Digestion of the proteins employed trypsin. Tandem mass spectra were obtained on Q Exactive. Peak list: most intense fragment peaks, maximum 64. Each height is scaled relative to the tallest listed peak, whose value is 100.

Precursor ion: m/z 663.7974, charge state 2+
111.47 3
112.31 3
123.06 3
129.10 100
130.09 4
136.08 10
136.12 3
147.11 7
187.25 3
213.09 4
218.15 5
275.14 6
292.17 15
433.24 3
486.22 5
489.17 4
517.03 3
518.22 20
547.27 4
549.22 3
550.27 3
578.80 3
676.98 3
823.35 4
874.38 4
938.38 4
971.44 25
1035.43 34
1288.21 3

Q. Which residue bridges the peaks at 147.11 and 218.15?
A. A gap of 71.04 fits alanine (A), residue mass 71.04.

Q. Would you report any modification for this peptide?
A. Yes, this peptide carries oxidation on M5.

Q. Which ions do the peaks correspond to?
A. 147.11 y1, 218.15 y2, 547.27 y5, 823.35 y7, 938.38 y8, 1035.43 y9, 518.22 y9^2, 292.17 b2, 129.10 y1-H2O, 130.09 y1-NH3, 874.38 y8-CH4SO, 971.44 y9-CH4SO, 486.22 y9-CH4SO^2, 275.14 b2-NH3, 489.17 int. PDM(ox)E, 136.08 immonium Y

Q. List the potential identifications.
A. YKPDM(ox)EEEAAK (0.99)